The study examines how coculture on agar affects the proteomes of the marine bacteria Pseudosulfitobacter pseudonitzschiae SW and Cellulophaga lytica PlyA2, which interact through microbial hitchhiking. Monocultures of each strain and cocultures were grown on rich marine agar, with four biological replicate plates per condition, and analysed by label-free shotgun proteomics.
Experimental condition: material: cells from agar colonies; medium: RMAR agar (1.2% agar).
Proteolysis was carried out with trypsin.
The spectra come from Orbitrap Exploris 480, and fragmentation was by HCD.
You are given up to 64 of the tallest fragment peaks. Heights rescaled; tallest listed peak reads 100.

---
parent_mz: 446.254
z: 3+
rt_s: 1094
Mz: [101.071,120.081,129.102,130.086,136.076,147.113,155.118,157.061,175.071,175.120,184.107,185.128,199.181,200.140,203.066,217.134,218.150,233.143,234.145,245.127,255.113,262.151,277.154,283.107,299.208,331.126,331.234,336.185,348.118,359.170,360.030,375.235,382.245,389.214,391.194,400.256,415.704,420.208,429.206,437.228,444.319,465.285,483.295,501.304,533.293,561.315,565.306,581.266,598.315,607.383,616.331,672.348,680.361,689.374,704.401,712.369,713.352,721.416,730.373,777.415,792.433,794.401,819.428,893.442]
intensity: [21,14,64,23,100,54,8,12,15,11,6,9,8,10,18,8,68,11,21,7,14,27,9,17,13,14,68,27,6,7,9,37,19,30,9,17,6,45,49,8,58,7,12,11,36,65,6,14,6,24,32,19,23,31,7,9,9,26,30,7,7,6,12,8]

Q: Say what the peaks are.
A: y1 +K 147.113, y2 +A 218.150, y3 +I 331.234, y4 +L 444.319, y5 +Y 607.383, b3 +KVA 299.208, b4 +T 400.256, b5 +T 501.304, b6 +D 616.331, b7 +N 730.373, b8 +Y 893.442, y1-H2O 129.102, y1-NH3 130.086, y2-H2O 200.140, y6-NH3 704.401, y7-NH3 819.428, b4-H2O 382.245, b5-H2O 483.295, b6-H2O 598.315, b7-H2O 712.369, b7-NH3 713.352, int(IA) 185.128, int(YL) 277.154, Y immonium 136.076

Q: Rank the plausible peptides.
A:
* KVATTDNYLIAK | 99%
Looks chimeric with: SDQWISR (2+, m/z 446.22): y1 175.120, b2 203.066, y2 262.151, b3 331.126, y3 375.235, y4 561.315, y5 689.374